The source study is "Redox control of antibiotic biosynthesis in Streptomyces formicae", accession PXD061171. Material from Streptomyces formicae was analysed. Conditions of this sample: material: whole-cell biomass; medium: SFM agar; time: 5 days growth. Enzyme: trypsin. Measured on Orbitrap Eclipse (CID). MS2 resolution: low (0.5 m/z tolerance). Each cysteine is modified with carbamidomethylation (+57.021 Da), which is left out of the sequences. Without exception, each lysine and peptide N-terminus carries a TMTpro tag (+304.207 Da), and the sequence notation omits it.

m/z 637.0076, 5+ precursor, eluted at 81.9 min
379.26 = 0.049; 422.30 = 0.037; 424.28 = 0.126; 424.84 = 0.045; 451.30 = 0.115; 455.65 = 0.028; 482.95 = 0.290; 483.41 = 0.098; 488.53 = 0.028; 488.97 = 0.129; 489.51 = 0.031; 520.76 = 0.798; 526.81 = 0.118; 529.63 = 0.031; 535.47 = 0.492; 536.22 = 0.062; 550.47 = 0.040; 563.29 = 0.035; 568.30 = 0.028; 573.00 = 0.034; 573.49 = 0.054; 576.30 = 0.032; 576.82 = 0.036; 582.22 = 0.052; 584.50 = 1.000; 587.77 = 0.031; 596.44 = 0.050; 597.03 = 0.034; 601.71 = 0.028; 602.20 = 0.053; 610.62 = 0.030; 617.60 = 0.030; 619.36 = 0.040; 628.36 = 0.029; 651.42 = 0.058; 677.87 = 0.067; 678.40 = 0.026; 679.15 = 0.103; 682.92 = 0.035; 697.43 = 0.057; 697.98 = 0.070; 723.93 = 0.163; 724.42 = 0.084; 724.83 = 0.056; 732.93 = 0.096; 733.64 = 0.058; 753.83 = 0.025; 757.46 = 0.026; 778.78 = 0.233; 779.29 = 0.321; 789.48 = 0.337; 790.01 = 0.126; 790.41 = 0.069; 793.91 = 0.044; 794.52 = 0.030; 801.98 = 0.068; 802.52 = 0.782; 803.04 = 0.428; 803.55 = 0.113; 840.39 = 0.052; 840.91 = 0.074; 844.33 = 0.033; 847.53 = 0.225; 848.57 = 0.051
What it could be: {"LLGKDEVTLPLNKPVTVK": "99%"}
Theoretical neutral mass: 3180.0003 Da
Intensity explained: 29%
Bonds covered: 6 of 17
Protein match: Outer membrane stress sensor protease DegS (KY5_2774, A0A291Q840)
Location: 715-732
Taxon: Streptomyces formicae
Neutral mass: 3180.002 Da
Fragment assignments: 451.30 (y1); 550.47 (y2); 651.42 (y3); 847.53 (y5); 424.28 (y5^2+); 802.52 (y9^2+); 535.47 (y9^3+); 732.93 (b8^2+); 789.48 (b9^2+); 848.57 (y5 isotope)